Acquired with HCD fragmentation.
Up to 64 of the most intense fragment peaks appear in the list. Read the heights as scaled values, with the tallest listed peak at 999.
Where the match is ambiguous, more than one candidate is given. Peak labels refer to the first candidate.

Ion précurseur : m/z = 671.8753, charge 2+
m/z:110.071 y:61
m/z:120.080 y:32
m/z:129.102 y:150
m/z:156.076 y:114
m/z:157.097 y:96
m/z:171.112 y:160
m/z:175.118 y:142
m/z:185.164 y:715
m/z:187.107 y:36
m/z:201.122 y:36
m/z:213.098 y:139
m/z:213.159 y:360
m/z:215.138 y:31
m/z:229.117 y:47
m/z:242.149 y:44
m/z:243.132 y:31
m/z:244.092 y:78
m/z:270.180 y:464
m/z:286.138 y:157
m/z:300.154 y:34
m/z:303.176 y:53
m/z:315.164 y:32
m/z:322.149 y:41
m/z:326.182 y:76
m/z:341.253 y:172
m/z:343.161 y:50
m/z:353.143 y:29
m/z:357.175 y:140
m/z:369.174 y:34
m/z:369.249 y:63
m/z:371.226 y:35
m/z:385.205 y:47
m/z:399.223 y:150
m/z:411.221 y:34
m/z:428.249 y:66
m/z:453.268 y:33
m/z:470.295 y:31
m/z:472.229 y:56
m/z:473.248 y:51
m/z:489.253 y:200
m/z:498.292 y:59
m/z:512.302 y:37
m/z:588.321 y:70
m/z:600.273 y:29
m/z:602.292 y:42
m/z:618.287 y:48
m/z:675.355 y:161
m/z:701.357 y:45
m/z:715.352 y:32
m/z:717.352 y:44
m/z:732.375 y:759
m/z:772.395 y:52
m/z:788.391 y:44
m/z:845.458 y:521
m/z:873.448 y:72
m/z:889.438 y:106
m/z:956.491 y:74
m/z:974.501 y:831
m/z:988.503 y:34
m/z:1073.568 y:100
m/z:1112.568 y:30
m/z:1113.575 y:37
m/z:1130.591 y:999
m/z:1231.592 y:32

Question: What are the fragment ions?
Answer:
mz,ion
175.118,y1
303.176,y2
489.253,y3
588.321,y4
675.355,y5
732.375,y6
845.458,y7
974.501,y8
1073.568,y9
1130.591,y10
213.159,b2
270.180,b3
369.249,b4
498.292,b5
472.229,y3-NH3
715.352,y6-NH3
956.491,y8-H2O
185.164,a2
341.253,a4
470.295,a5
129.102,GV-CO internal
157.097,GV internal
171.112,IG internal
187.107,SV internal
201.122,VE-CO internal
215.138,EL-CO internal
229.117,VE internal
243.132,EL internal
286.138,GVE internal
300.154,ELG internal
399.223,IGVE internal

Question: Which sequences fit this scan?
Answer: VIGVELGSVWQR
Chance of being right: 99%

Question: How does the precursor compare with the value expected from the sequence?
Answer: The m/z calculates to 671.8775, so the error is -3.3 ppm.

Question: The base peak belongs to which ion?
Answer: It is y10 at m/z 1130.591: the last 10 residues (GVELGSVWQR), charge 1+.

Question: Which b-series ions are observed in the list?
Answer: b2, b3, b4 and b5.

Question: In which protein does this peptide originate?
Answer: Dihydrolipoyl dehydrogenase, mitochondrial (DLD, P09622), residues 223 to 234.